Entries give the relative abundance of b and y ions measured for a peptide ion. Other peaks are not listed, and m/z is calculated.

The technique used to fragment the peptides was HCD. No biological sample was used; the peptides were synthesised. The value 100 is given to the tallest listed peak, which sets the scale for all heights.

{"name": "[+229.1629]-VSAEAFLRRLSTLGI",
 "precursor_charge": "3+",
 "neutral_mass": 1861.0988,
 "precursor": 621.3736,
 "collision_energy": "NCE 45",
 "mz_array": [616.350, 687.387, 487.308, 189.123, 329.239, 132.102, 416.271, 834.456, 588.367, 623.885, 767.441, 552.324, 947.540, 458.290],
 "intensity_array": [100, 69, 64, 54, 47, 39, 36, 29, 20, 19, 12, 11, 9, 5],
 "assignment": ["b4", "b5", "b3", "y2", "b1", "y1", "b2", "b6", "y10 2+", "y11 2+", "y14 2+", "b8 2+", "b7", "y8 2+"]}

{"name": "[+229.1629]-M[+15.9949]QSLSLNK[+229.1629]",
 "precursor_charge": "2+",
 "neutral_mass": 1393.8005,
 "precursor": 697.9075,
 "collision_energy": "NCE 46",
 "mz_array": [490.319, 376.276, 690.435, 603.403, 803.519, 890.551, 377.206, 1018.609, 505.264, 592.296, 705.380, 792.412],
 "intensity_array": [100, 95, 68, 52, 34, 27, 20, 13, 7, 7, 2, 2],
 "assignment": ["y2", "y1", "y4", "y3", "y5", "y6", "b1", "y7", "b2", "b3", "b4", "b5"]}

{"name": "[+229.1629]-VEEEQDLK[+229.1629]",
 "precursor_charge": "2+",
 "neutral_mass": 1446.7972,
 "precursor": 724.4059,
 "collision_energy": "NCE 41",
 "mz_array": [959.452, 489.360, 376.276, 329.239, 458.281, 587.324, 716.366, 1119.573, 604.387, 844.425, 732.445, 861.488, 1072.536, 990.531],
 "intensity_array": [100, 93, 56, 45, 45, 35, 35, 24, 21, 19, 18, 18, 18, 13],
 "assignment": ["b6", "y2", "y1", "b1", "b2", "b3", "b4", "y7", "y3", "b5", "y4", "y5", "b7", "y6"]}

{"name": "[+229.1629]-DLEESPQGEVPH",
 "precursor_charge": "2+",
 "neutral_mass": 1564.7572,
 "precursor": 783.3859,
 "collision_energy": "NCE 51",
 "mz_array": [156.077, 345.197, 587.324, 716.366, 458.281, 253.130, 803.398],
 "intensity_array": [100, 56, 35, 25, 20, 19, 12],
 "assignment": ["y1", "b1", "b3", "b4", "b2", "y2", "b5"]}

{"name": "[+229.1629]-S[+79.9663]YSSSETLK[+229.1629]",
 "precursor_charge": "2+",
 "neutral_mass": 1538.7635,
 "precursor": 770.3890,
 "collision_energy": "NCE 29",
 "mz_array": [376.276, 397.169, 1143.609, 590.407, 893.514, 980.546, 806.482, 489.360, 719.450, 950.371, 647.264, 560.232],
 "intensity_array": [100, 78, 57, 52, 38, 36, 31, 26, 23, 9, 7, 5],
 "assignment": ["y1", "b1", "y8", "y3", "y6", "y7", "y5", "y2", "y4", "b6", "b3", "b2"]}

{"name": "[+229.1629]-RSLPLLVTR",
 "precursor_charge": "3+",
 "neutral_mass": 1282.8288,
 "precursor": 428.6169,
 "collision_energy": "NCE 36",
 "mz_array": [488.319, 455.308, 175.119, 698.456, 398.766, 375.235, 601.403, 237.155, 342.224, 193.639, 796.524, 276.167, 293.697, 504.842, 909.608, 349.732, 811.540, 898.572, 586.387, 473.303, 555.366, 386.271, 683.440, 244.663, 1008.677],
 "intensity_array": [100, 64, 61, 61, 59, 55, 51, 49, 42, 32, 24, 21, 17, 17, 17, 11, 11, 10, 9, 6, 6, 5, 2, 1, 1],
 "assignment": ["y4", "b6 2+", "y1", "y6", "b5 2+", "y3", "y5", "b2 2+", "b4 2+", "b1 2+", "b5", "y2", "b3 2+", "b7 2+", "b6", "y6 2+", "y7", "y8", "b3", "b2", "b8 2+", "b1", "b4", "y4 2+", "b7"]}

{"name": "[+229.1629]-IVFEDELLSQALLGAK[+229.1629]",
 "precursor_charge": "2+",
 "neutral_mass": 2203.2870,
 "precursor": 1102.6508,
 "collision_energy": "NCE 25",
 "mz_array": [504.334, 1016.630, 376.276, 1188.671, 833.461, 617.418, 1075.587, 442.323, 343.254, 1371.841, 1129.714, 801.540, 1700.967, 730.502, 962.503, 929.598, 1587.883, 447.313, 718.434, 1474.799, 1242.798, 1275.703, 589.391, 1762.979, 1486.868, 1829.026, 1862.047, 1757.989],
 "intensity_array": [100, 68, 61, 59, 58, 46, 43, 42, 39, 37, 32, 31, 30, 28, 27, 26, 25, 24, 24, 21, 20, 20, 17, 16, 15, 14, 14, 8],
 "assignment": ["y3", "y8", "y1", "b8", "b5", "y4", "b7", "b2", "b1", "y11", "y9", "y6", "b13", "y5", "b6", "y7", "b12", "y2", "b4", "b11", "y10", "b9", "b3", "y14", "y12", "b15", "y15", "b14"]}

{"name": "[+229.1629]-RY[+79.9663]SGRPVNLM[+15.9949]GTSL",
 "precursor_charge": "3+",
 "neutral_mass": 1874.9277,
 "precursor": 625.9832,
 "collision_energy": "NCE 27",
 "mz_array": [620.313, 219.134, 750.373, 751.365, 829.408, 132.102, 778.884, 676.856, 465.231, 563.292, 872.924, 320.182, 377.203, 524.238, 947.487, 387.181],
 "intensity_array": [100, 65, 29, 22, 22, 21, 21, 19, 16, 9, 9, 3, 3, 3, 2, 1],
 "assignment": ["b8 2+", "y2", "b10 2+", "y7", "b12 2+", "y1", "b11 2+", "b9 2+", "b5 2+", "b7 2+", "b13 2+", "y3", "y4", "y5", "y9", "b4 2+"]}

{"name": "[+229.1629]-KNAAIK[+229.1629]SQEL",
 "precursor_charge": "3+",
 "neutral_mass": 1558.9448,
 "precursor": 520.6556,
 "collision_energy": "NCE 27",
 "mz_array": [542.866, 650.411, 614.382, 833.493, 472.308, 586.382, 272.176, 307.695, 946.577, 714.932, 261.145, 476.235, 364.237, 132.102, 509.311, 473.792, 236.658, 389.203],
 "intensity_array": [100, 35, 32, 24, 22, 22, 15, 15, 14, 13, 8, 8, 6, 5, 4, 3, 2, 2],
 "assignment": ["b6 2+", "b8 2+", "b4", "y5", "b2", "b7 2+", "b3 2+", "b4 2+", "y6", "b9 2+", "y2", "y4", "b5 2+", "y1", "y7 2+", "y6 2+", "b2 2+", "y3"]}

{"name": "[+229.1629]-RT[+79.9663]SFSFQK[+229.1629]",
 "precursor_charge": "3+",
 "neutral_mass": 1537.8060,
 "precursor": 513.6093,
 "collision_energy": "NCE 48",
 "mz_array": [376.276, 504.334, 193.639, 651.403, 284.146, 386.271, 738.435, 327.662, 972.535],
 "intensity_array": [100, 48, 44, 17, 16, 14, 13, 4, 4],
 "assignment": ["y1", "y2", "b1 2+", "y3", "b2 2+", "b1", "y4", "b3 2+", "y6"]}

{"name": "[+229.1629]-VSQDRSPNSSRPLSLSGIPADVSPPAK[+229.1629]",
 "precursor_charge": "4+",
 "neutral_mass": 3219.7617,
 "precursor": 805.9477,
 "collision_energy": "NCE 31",
 "mz_array": [321.213, 641.418, 544.366, 798.757, 860.791, 728.450, 1197.632, 1290.683, 831.780, 1056.074, 272.686, 854.812, 364.729, 704.385, 1247.167, 376.276, 447.313, 760.415, 827.519, 555.821, 659.356, 999.542, 1110.636, 942.546, 1111.621, 408.232, 666.690, 722.379, 736.736, 1013.583, 1140.119],
 "intensity_array": [100, 71, 48, 35, 32, 24, 19, 18, 16, 16, 14, 10, 9, 9, 8, 6, 6, 5, 5, 4, 4, 4, 4, 3, 3, 1, 1, 1, 1, 1, 1],
 "assignment": ["y4 2+", "y4", "y3", "b21 3+", "b23 3+", "y5", "b21 2+", "b23 2+", "b22 3+", "b18 2+", "y3 2+", "y23 3+", "y5 2+", "b18 3+", "b22 2+", "y1", "y2", "b20 3+", "y6", "y9 2+", "b4", "b7", "y9", "y7", "y20 2+", "b5 2+", "b17 3+", "b11 2+", "b19 3+", "y8", "b20 2+"]}

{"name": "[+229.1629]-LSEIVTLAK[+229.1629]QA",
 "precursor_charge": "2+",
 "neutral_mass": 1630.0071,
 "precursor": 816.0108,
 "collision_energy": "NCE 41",
 "mz_array": [559.329, 672.413, 771.481, 872.529, 343.254, 646.409, 860.540, 575.371, 1056.650, 430.286, 959.609, 985.613, 1288.767, 759.493, 707.458, 1072.693, 1201.735],
 "intensity_array": [100, 71, 69, 56, 41, 39, 38, 30, 27, 26, 24, 23, 20, 19, 16, 11, 7],
 "assignment": ["b3", "b4", "b5", "b6", "b1", "y4", "y6", "y3", "b8", "b2", "y7", "b7", "y10", "y5", "b9 2+", "y8", "y9"]}